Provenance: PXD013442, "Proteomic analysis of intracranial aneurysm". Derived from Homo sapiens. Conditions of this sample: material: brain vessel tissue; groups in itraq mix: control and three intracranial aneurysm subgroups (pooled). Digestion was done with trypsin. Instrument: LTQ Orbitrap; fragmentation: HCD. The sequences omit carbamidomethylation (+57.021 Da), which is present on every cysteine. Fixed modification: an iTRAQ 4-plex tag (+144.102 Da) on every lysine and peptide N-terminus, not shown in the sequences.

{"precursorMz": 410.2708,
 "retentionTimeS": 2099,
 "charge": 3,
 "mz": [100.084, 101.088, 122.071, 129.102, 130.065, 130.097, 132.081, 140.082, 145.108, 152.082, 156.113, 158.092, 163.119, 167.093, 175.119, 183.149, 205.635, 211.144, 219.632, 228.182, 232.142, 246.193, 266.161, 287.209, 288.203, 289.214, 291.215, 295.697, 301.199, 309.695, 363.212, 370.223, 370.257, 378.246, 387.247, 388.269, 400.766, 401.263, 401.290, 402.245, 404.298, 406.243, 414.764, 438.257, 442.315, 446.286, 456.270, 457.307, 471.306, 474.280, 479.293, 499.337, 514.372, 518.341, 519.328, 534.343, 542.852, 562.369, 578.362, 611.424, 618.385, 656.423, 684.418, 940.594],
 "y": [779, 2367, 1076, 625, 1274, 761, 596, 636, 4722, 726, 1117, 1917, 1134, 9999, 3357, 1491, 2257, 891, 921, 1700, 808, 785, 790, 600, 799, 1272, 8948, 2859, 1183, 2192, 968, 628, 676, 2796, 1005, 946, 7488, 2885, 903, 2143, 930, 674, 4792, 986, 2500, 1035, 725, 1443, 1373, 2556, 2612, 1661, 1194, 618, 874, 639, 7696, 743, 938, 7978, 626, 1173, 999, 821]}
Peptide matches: {"SNKPIILR": "near certain"}
Modified residues: only the fixed ones
Chemical formula: C50[13C]6H101N15[15N]2O13
Theoretical neutral mass: 1227.7907 Da
Precursor mass error: -0.1 ppm
Intensity explained: 28%
Taxon: Homo sapiens
Residues the ladder does not order: none
Peaks accounted for: 145.108 intact tag, 158.092 y1-NH3, 175.119 y1, 232.142 b1, 288.203 y2, 309.695 b3²⁺, 401.290 y3, 414.764 b5²⁺, 442.315 y6²⁺, 471.306 b6²⁺, 499.337 y7²⁺, 514.372 y4, 611.424 y5, 618.385 b3